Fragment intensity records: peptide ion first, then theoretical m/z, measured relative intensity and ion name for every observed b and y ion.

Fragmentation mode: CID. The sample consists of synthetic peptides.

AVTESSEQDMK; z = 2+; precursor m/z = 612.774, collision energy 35
171.1128 / 9 <b2>; 272.1605 / 100 <b3>; 278.1533 / 105 <y2>; 369.1603 / 58 <y6(2+)>; 393.1802 / 273 <y3>
401.2031 / 130 <b4>; 412.6764 / 17 <y7(2+)>; 477.1977 / 38 <y8(2+)>; 488.2351 / 121 <b5>; 521.2388 / 203 <y4>
527.7215 / 999 <y9(2+)>; 575.2672 / 152 <b6>; 577.2557 / 239 <y10(2+)>; 650.2814 / 129 <y5>; 704.3098 / 188 <b7>
737.3134 / 349 <y6>; 824.3455 / 606 <y7>; 832.3683 / 224 <b8>; 947.3953 / 145 <b9>; 953.3881 / 198 <y8>
1054.4358 / 555 <y9>; 1078.4358 / 282 <b10>

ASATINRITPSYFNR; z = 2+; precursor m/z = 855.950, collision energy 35
289.1619 / 28 <y2>; 331.1612 / 35 <b4>; 414.2403 / 8 <b8(2+)>; 436.2303 / 71 <y3>; 444.2453 / 26 <b5>
499.2587 / 12 <y8(2+)>; 513.2905 / 11 <b10(2+)>; 556.8066 / 18 <b11(2+)>; 558.2882 / 27 <b6>; 577.3093 / 91 <y9(2+)>
599.2936 / 107 <y4>; 634.3307 / 79 <y10(2+)>; 638.3383 / 22 <b12(2+)>; 686.3256 / 120 <y5>; 714.3893 / 361 <b7>
741.3966 / 112 <y12(2+)>; 768.8939 / 71 <b14(2+)>; 776.9152 / 58 <y13(2+)>; 783.3784 / 999 <y6>; 820.4312 / 138 <y14(2+)>
827.4734 / 260 <b8>; 884.4261 / 920 <y7>; 928.5211 / 649 <b9>; 997.5101 / 580 <y8>; 1025.5739 / 14 <b10>
1112.6058 / 128 <b11>; 1153.6113 / 10 <y9>; 1267.6542 / 18 <y10>; 1275.6692 / 208 <b12>; 1380.7383 / 14 <y11>
1422.7375 / 144 <b13>; 1481.7859 / 1 <y12>; 1536.7805 / 272 <b14>

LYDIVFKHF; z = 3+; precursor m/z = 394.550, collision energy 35
152.0762 / 1 <y2(2+)>; 166.0863 / 83 <y1>; 216.1237 / 1 <y3(2+)>; 277.1547 / 106 <b2>; 289.6579 / 16 <y4(2+)>
303.1452 / 22 <y2>; 339.1921 / 25 <y5(2+)>; 431.2401 / 13 <y3>; 453.2476 / 734 <y7(2+)>; 505.2657 / 25 <b4>
508.7818 / 43 <b8(2+)>; 534.7793 / 999 <y8(2+)>; 578.3085 / 66 <y4>; 604.3341 / 6 <b5>; 677.3770 / 40 <y5>
751.4025 / 1 <b6>; 790.4610 / 9 <y6>; 879.4974 / 1 <b7>; 905.4880 / 1 <y7>

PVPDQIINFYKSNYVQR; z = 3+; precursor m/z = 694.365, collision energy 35
197.1284 / 5 <b2>; 283.1583 / 1 <y4(2+)>; 294.1812 / 1 <b3>; 303.1775 / 2 <y2>; 340.1797 / 1 <y5(2+)>
383.6957 / 4 <y6(2+)>; 402.2459 / 2 <y3>; 409.2082 / 3 <b4>; 447.7432 / 3 <y7(2+)>; 529.2749 / 4 <y8(2+)>
537.2667 / 3 <b5>; 565.3093 / 5 <y4>; 602.8091 / 6 <y9(2+)>; 650.3508 / 12 <b6>; 658.3559 / 4 <b11(2+)>
659.8306 / 11 <y10(2+)>; 679.3522 / 12 <y5>; 701.8719 / 1 <b12(2+)>; 716.3726 / 17 <y11(2+)>; 758.8934 / 1 <b13(2+)>
763.4349 / 1 <b7>; 766.3842 / 9 <y6>; 772.9146 / 12 <y12(2+)>; 836.9439 / 32 <y13(2+)>; 840.4250 / 2 <b14(2+)>
877.4778 / 2 <b8>; 889.9592 / 2 <b15(2+)>; 894.4574 / 15 <y14(2+)>; 894.4792 / 15 <y7>; 942.9838 / 999 <y15(2+)>
1024.5463 / 1 <b9>; 1057.5425 / 2 <y8>; 1187.6095 / 1 <b10>; 1204.6110 / 2 <y9>; 1318.6538 / 1 <y10>
1431.7379 / 1 <y11>; 1544.8220 / 1 <y12>

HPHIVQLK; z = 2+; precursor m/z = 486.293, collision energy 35
147.1128 / 155 <y1>; 235.1190 / 960 <b2>; 243.1346 / 14 <b4(2+)>; 244.1656 / 27 <y4(2+)>; 260.1969 / 13 <y2>
292.6688 / 64 <b5(2+)>; 356.6981 / 51 <b6(2+)>; 369.2371 / 63 <y6(2+)>; 372.1779 / 70 <b3>; 388.2554 / 22 <y3>
417.7634 / 675 <y7(2+)>; 485.2619 / 1 <b4>; 487.3239 / 3 <y4>; 584.3303 / 492 <b5>; 600.4079 / 121 <y5>
712.3889 / 70 <b6>; 737.4669 / 999 <y6>; 825.4730 / 265 <b7>; 834.5196 / 107 <y7>

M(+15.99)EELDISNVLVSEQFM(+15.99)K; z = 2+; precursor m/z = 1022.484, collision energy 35
294.1482 / 5 <y2>; 406.1279 / 55 <b3>; 441.2166 / 53 <y3>; 499.2548 / 5 <y8(2+)>; 519.2119 / 76 <b4>
548.7890 / 3 <y9(2+)>; 569.2752 / 101 <y4>; 605.8105 / 4 <y10(2+)>; 634.2389 / 135 <b5>; 649.3265 / 8 <y11(2+)>
698.3178 / 83 <y5>; 705.8685 / 8 <y12(2+)>; 747.3229 / 149 <b6>; 763.3820 / 15 <y13(2+)>; 785.3498 / 999 <y6>
819.9240 / 48 <y14(2+)>; 834.3550 / 59 <b7>; 884.4182 / 373 <y7>; 884.4453 / 373 <y15(2+)>; 948.3979 / 56 <b8>
997.5023 / 571 <y8>; 1047.4663 / 276 <b9>; 1096.5707 / 109 <y9>; 1160.5504 / 171 <b10>; 1210.6136 / 119 <y10>
1259.6188 / 408 <b11>; 1297.6456 / 550 <y11>; 1346.6508 / 63 <b12>; 1410.7297 / 134 <y12>; 1475.6934 / 40 <b13>
1525.7567 / 155 <y13>; 1603.7520 / 42 <b14>; 1638.8407 / 38 <y14>; 1750.8204 / 12 <b15>; 1767.8833 / 26 <y15>
1896.9259 / 13 <y16>; 1897.8558 / 21 <b16>

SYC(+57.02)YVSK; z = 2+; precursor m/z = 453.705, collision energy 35
147.1128 / 9 <y1>; 234.1448 / 63 <y2>; 251.1026 / 234 <b2>; 328.6573 / 27 <y5(2+)>; 333.2133 / 23 <y3>
410.1889 / 40 <y6(2+)>; 411.1333 / 50 <b3>; 496.2766 / 139 <y4>; 574.1966 / 13 <b4>; 656.3073 / 999 <y5>
673.2650 / 29 <b5>; 760.2971 / 16 <b6>; 819.3705 / 11 <y6>

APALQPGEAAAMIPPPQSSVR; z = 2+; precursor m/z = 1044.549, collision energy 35
353.2183 / 6 <b4>; 448.2514 / 5 <y4>; 481.2769 / 31 <b5>; 556.3000 / 1 <y10(2+)>; 576.3100 / 2 <y5>
578.3297 / 1 <b6>; 635.3511 / 1 <b7>; 662.8557 / 1 <y13(2+)>; 673.3628 / 5 <y6>; 727.3770 / 1 <y14(2+)>
764.3937 / 21 <b8>; 770.4155 / 40 <y7>; 804.4141 / 50 <y16(2+)>; 835.4308 / 21 <b9>; 867.4683 / 999 <y8>
868.4434 / 331 <y17(2+)>; 906.4680 / 19 <b10>; 977.5051 / 31 <b11>; 980.5524 / 81 <y9>; 1009.0304 / 21 <y20(2+)>
1108.5455 / 59 <b12>; 1111.5929 / 37 <y10>; 1182.6300 / 39 <y11>; 1221.6296 / 560 <b13>; 1253.6671 / 35 <y12>
1318.6824 / 20 <b14>; 1324.7042 / 24 <y13>; 1415.7351 / 4 <b15>; 1453.7468 / 2 <y14>; 1510.7682 / 7 <y15>
1607.8210 / 151 <y16>; 1640.8464 / 3 <b17>; 1913.9790 / 4 <b20>

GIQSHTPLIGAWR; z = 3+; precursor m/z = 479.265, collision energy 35
171.1128 / 52 <b2>; 175.1190 / 7 <y1>; 181.1028 / 2 <y2(2+)>; 216.6213 / 3 <y3(2+)>; 245.1321 / 24 <y4(2+)>
262.1348 / 9 <b5(2+)>; 299.1714 / 23 <b3>; 301.6741 / 232 <y5(2+)>; 312.6586 / 8 <b6(2+)>; 358.2161 / 1 <y6(2+)>
361.1850 / 97 <b7(2+)>; 361.1983 / 97 <y2>; 386.2034 / 7 <b4>; 406.7425 / 50 <y7(2+)>; 417.7271 / 401 <b8(2+)>
432.2354 / 130 <y3>; 457.2664 / 26 <y8(2+)>; 474.2691 / 4 <b9(2+)>; 489.2568 / 999 <y4>; 502.7798 / 76 <b10(2+)>
523.2623 / 13 <b5>; 525.7958 / 16 <y9(2+)>; 538.2984 / 48 <b11(2+)>; 569.3118 / 132 <y10(2+)>; 602.3409 / 241 <y5>
624.3100 / 169 <b6>; 631.3380 / 14 <b12(2+)>; 633.3411 / 507 <y11(2+)>; 715.4250 / 20 <y6>; 721.3628 / 22 <b7>
812.4777 / 6 <y7>; 834.4468 / 297 <b8>; 913.5254 / 2 <y8>; 947.5309 / 13 <b9>; 1004.5524 / 1 <b10>
1075.5895 / 1 <b11>

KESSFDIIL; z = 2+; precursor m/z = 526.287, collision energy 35
216.6081 / 1 <b4(2+)>; 245.1860 / 192 <y2>; 258.1448 / 4 <b2>; 290.1423 / 1 <b5(2+)>; 345.1768 / 9 <b3>
347.6558 / 2 <b6(2+)>; 358.2700 / 11 <y3>; 404.1978 / 168 <b7(2+)>; 432.2089 / 13 <b4>; 460.7398 / 999 <b8(2+)>
473.2970 / 24 <y4>; 579.2773 / 46 <b5>; 620.3654 / 6 <y5>; 694.3043 / 60 <b6>; 707.3974 / 5 <y6>
794.4294 / 7 <y7>; 807.3883 / 934 <b7>; 920.4724 / 700 <b8>; 923.4720 / 3 <y8>

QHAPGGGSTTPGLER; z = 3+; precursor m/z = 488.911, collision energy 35
169.0846 / 4 <b3(2+)>; 175.1190 / 15 <y1>; 209.1264 / 2 <y3(2+)>; 246.1217 / 3 <b5(2+)>; 266.1248 / 6 <b2>
286.1635 / 333 <y5(2+)>; 303.1432 / 18 <b7(2+)>; 304.1616 / 14 <y2>; 336.6874 / 115 <y6(2+)>; 337.1619 / 115 <b3>
346.6592 / 57 <b8(2+)>; 387.2112 / 54 <y7(2+)>; 397.1830 / 140 <b9(2+)>; 417.2456 / 35 <y3>; 430.7273 / 57 <y8(2+)>
434.2146 / 37 <b4>; 447.7068 / 902 <b10(2+)>; 459.2380 / 11 <y9(2+)>; 474.2671 / 63 <y4>; 491.2361 / 1 <b5>
496.2332 / 4 <b11(2+)>; 516.2595 / 5 <y11(2+)>; 524.7440 / 12 <b12(2+)>; 548.2576 / 8 <b6>; 564.7858 / 11 <y12(2+)>
571.3198 / 999 <y5>; 581.2860 / 17 <b13(2+)>; 600.3044 / 5 <y13(2+)>; 605.2791 / 23 <b7>; 645.8073 / 18 <b14(2+)>
668.8339 / 49 <y14(2+)>; 672.3675 / 146 <y6>; 692.3110 / 35 <b8>; 773.4152 / 41 <y7>; 793.3588 / 28 <b9>
860.4472 / 6 <y8>; 894.4064 / 74 <b10>; 917.4687 / 1 <y9>; 991.4592 / 1 <b11>; 1031.5116 / 1 <y11>

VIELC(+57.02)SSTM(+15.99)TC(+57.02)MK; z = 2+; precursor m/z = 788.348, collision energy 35
278.1533 / 41 <y2>; 342.2024 / 277 <b3>; 394.1610 / 12 <y6(2+)>; 437.6770 / 27 <y7(2+)>; 438.1839 / 162 <y3>
455.2864 / 212 <b4>; 481.1930 / 13 <y8(2+)>; 539.2316 / 472 <y4>; 561.2083 / 118 <y9(2+)>; 615.3171 / 287 <b5>
617.7504 / 171 <y10(2+)>; 682.2717 / 524 <y11(2+)>; 686.2670 / 285 <y5>; 702.3491 / 188 <b6>; 738.8137 / 77 <y12(2+)>
874.3467 / 522 <y7>; 890.4288 / 25 <b8>; 961.3787 / 957 <y8>; 1037.4642 / 186 <b9>; 1121.4094 / 999 <y9>
1138.5118 / 80 <b10>; 1234.4934 / 431 <y10>; 1298.5425 / 67 <b11>; 1363.5360 / 207 <y11>; 1429.5830 / 171 <b12>

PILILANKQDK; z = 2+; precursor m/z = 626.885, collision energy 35
211.1441 / 275 <b2>; 262.1397 / 51 <y2>; 324.2282 / 579 <b3>; 352.1903 / 19 <y6(2+)>; 390.1983 / 97 <y3>
408.7323 / 58 <y7(2+)>; 432.2893 / 22 <b8(2+)>; 437.3122 / 380 <b4>; 465.2744 / 36 <y8(2+)>; 496.3186 / 62 <b9(2+)>
518.2933 / 117 <y4>; 521.8164 / 616 <y9(2+)>; 550.3963 / 223 <b5>; 553.8320 / 134 <b10(2+)>; 578.3585 / 330 <y10(2+)>
621.4334 / 9 <b6>; 632.3362 / 96 <y5>; 703.3734 / 781 <y6>; 735.4763 / 50 <b7>; 816.4574 / 999 <y7>
863.5713 / 93 <b8>; 929.5414 / 553 <y8>; 991.6299 / 95 <b9>; 1042.6255 / 533 <y9>; 1106.6569 / 279 <b10>
1155.7096 / 27 <y10>